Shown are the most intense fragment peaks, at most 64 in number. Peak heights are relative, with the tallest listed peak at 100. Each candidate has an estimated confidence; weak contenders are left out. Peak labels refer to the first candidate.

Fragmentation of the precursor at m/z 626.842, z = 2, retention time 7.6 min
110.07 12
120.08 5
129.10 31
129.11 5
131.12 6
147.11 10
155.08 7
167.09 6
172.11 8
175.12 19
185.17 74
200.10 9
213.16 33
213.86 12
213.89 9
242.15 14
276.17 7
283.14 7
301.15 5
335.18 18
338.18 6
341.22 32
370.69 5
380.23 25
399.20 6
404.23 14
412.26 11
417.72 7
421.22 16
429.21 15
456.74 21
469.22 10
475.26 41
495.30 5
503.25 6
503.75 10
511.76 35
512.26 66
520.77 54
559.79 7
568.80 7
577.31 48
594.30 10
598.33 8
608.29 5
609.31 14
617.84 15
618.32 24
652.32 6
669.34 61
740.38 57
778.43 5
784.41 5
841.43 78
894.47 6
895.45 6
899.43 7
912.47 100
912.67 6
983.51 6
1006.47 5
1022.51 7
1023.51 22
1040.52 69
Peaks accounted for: y8 at 912.47, y7 at 841.43, a2 at 185.17, y9 at 1040.52, y9-NH3^2 at 512.26, y5 at 669.34, y6 at 740.38, y9^2 at 520.77, y10^2 at 577.31, y4 at 475.26, y9-H2O^2 at 511.76, b2 at 213.16, b3 at 341.22, y9-NH3 at 1023.51, y8^2 at 456.74, y1 at 175.12, y5^2 at 335.18, y7^2 at 421.22, precursor-H2O^2 at 617.84, int. LQ at 242.15, y3 at 404.23, H immonium at 110.07, b4 at 412.26, int. QA at 200.10, int. QA-CO at 172.11, int. QAT-H2O at 283.14, y2 at 276.17, y9-H2O at 1022.51, y5-NH3 at 652.32, b7 at 778.43, int. QAT at 301.15, R immonium at 129.11, y6^2 at 370.69
Candidate sequences:
- VLQATAH[Carbamidomethyl]AQTR | 90%
PTMs: carbamidomethylation on H7 | Chemical formula: C52H89N19O17 | Calculated monoisotopic mass: 1251.6684 Da | Bonds covered: 10 of 10 | Species: Danio rerio | Observed mass: 1251.669 Da | Residues the ladder does not order: none

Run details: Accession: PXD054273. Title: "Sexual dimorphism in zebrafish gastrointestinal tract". The analysed material came from Danio rerio. Sample details: material: gastrointestinal tract. Protein digestion was performed with trypsin. Note that the data were acquired on Q Exactive HF with HCD fragmentation.